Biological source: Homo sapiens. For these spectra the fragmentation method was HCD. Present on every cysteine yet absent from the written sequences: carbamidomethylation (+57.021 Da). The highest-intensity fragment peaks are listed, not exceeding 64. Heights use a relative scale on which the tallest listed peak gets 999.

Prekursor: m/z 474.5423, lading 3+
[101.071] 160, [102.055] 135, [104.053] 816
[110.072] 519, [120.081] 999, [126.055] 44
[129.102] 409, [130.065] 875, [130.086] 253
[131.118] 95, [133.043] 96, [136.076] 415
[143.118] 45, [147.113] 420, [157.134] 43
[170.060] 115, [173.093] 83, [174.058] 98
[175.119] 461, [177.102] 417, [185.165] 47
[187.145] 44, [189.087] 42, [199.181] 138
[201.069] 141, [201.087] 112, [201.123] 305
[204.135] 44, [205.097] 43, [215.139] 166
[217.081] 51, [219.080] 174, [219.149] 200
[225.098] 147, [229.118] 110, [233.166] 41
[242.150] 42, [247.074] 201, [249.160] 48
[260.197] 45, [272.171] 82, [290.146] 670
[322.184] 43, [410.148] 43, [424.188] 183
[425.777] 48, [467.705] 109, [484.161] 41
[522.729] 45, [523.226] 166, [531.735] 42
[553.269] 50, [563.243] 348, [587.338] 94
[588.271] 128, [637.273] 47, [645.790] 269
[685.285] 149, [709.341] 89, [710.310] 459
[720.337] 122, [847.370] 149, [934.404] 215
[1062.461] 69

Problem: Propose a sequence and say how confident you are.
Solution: MDLQSHFGTDDR
How sure: 0.99

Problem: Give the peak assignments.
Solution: 175.119 (y1), 290.146 (y2), 563.243 (y5), 710.310 (y6), 847.370 (y7), 424.188 (y7++), 934.404 (y8), 467.705 (y8++), 1062.461 (y9), 531.735 (y9++), 588.271 (y10++), 645.790 (y11++), 247.074 (b2), 522.729 (y9-H2O++), 523.226 (y9-NH3++), 637.273 (y11-NH3++), 219.080 (a2), 177.102 (internal-FG-CO), 189.087 (internal-TD-CO), 201.123 (internal-DL-CO), 205.097 (internal-FG), 217.081 (internal-TD), 225.098 (internal-SH), 229.118 (internal-DL), 242.150 (internal-LQ), 101.071 (immonium Q), 104.053 (immonium M), 110.072 (immonium H), 120.081 (immonium F)

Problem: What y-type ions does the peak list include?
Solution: y1, y2, y5, y6, y7, y8, y9, y10 and y11.